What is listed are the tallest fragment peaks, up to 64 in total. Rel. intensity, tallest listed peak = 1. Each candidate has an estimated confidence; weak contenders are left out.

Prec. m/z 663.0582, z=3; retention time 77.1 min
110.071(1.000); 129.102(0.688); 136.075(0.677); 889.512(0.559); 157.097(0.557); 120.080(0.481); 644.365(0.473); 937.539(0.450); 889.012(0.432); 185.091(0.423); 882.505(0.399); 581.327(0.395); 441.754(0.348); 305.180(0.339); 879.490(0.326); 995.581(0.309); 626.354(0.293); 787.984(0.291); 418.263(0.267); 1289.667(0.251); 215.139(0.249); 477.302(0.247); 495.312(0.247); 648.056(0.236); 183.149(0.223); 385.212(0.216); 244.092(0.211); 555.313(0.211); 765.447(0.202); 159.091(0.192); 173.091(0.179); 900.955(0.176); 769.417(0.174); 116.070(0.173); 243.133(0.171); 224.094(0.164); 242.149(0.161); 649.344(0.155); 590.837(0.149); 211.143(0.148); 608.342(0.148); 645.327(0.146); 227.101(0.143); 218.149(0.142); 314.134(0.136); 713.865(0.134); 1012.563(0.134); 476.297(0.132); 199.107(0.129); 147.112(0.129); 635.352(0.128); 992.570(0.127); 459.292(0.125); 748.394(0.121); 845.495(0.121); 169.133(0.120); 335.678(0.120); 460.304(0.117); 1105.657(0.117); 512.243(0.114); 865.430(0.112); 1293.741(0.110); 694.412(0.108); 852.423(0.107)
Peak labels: 147.112 -> y1 +K; 218.149 -> y2 +A; 305.180 -> y3 +S; 418.263 -> y4 +L; 581.327 -> y5 +Y; 694.412 -> y6 +I; 765.447 -> y7 +A; 879.490 -> y8 +N; 992.570 -> y9 +L; 1105.657 -> y10 +L; 787.984 -> y14^2; 845.495 -> y15^2 +D; 889.012 -> y16^2 +S; 937.539 -> y17^2 +P; 211.143 -> b2 +LP; 335.678 -> b6^2; 882.505 -> b8 +LV; 441.754 -> b8^2; 995.581 -> b9 +L; 1293.741 -> b12 +LNA; 129.102 -> y1-H2O; 183.149 -> a2; 136.075 -> Imm-Y; 889.512 -> y16^2 M+1
Possible peptides:
1. LPSDTRLVLLNAIYLSAK (0.95)
Modifications: none; Monoisotopic mass: 1986.1514 Da; Share of listed intensity explained: 44%; Bond coverage: 15 of 17; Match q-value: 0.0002; From protein: Plasma protease C1 inhibitor (SERPING1, P05155); Protein positions: 281-298; Organism: Homo sapiens; Order not shown by the fragments: T5-R6, L7-V8

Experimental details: The sample material stems from Homo sapiens. Conditions of this sample: material: tumor tissue; clinical group: clear cell renal cell carcinoma; extract: HLA class II peptides (Tü39 and L243 immunoprecipitation). The analysis was done without digesting the sample with a protease. Acquired on LTQ Orbitrap with HCD.